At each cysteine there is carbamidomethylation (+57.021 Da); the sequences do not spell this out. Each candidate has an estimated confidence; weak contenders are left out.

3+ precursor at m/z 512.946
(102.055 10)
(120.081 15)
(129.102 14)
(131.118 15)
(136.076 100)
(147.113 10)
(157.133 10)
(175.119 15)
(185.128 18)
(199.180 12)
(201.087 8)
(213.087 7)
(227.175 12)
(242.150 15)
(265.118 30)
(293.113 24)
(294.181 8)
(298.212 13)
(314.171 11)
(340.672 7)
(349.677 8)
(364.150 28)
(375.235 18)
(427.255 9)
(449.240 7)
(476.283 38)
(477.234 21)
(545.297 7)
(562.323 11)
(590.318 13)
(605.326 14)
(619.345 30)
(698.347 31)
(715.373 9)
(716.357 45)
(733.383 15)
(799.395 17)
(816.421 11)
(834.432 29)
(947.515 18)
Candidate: YEALLLTQETSIR
Probability: 75%
Other possibilities: other (25%)
Observed mass: 1535.816 Da
Assigned peaks: [(175.119, "y1"), (375.235, "y3"), (476.283, "y4"), (605.326, "y5"), (733.383, "y6"), (834.432, "y7"), (947.515, "y8"), (293.113, "b2"), (364.150, "b3"), (477.234, "b4"), (590.318, "b5"), (715.373, "y6-H2O"), (716.357, "y6-NH3"), (816.421, "y7-H2O"), (265.118, "a2"), (449.240, "a4"), (562.323, "a5"), (157.133, "internal AL-CO"), (185.128, "internal AL"), (199.180, "internal LL-CO"), (201.087, "internal EA"), (227.175, "internal LL"), (298.212, "internal ALL"), (314.171, "internal EAL"), (427.255, "internal EALL"), (102.055, "imm E"), (136.076, "imm Y")]

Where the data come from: Organism(s): Mus musculus. Sample conditions: material: blood plasma. The digestion used trypsin. Acquired with HCD fragmentation.